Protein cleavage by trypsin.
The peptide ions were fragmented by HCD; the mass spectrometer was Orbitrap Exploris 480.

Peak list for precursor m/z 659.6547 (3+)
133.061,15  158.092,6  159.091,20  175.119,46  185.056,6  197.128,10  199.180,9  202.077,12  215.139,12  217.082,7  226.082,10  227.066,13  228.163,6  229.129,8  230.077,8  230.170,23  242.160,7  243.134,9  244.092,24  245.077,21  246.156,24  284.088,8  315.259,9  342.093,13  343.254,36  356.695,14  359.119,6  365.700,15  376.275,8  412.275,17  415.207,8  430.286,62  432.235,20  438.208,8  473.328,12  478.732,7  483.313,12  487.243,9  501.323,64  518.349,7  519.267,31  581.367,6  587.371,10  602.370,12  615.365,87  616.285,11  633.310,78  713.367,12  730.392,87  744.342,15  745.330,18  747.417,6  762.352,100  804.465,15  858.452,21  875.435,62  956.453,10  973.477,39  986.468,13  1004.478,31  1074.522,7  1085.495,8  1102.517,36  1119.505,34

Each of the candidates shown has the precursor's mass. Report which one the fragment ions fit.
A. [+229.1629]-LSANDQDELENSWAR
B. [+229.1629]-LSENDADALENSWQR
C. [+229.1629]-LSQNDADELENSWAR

Select A ([+229.1629]-LSANDQDELENSWAR). Tally of matched b and y ions: 17 for A, 3 for B and 14 for C.

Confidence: very strong, 99%
Fragment annotation:
* 158.092 = y1-NH3
* 159.091 = immonium W
* 175.119 = y1
* 215.139 = internal EL-CO
* 217.082 = internal DE-CO
* 227.066 = internal DE-H2O
* 229.129 = y2-NH3
* 230.077 = internal ND
* 230.170 = intact tag
* 243.134 = internal EL
* 244.092 = internal DQ
* 245.077 = internal DE
* 246.156 = y2
* 315.259 = a1
* 343.254 = b1
* 359.119 = internal DQD
* 412.275 = b2-H2O
* 415.207 = y3-NH3
* 430.286 = b2
* 432.235 = y3
* 473.328 = a3
* 483.313 = b3-H2O
* 501.323 = b3
* 519.267 = y4
* 587.371 = a4
* 615.365 = b4
* 616.285 = y5-NH3
* 633.310 = y5
* 713.367 = b5-NH3
* 730.392 = b5
* 744.342 = y6-H2O
* 745.330 = y6-NH3
* 762.352 = y6
* 858.452 = b6
* 875.435 = y7
* 956.453 = b7-NH3
* 973.477 = b7
* 986.468 = y8-H2O
* 1004.478 = y8
* 1074.522 = a8
* 1085.495 = b8-NH3
* 1102.517 = b8
* 1119.505 = y9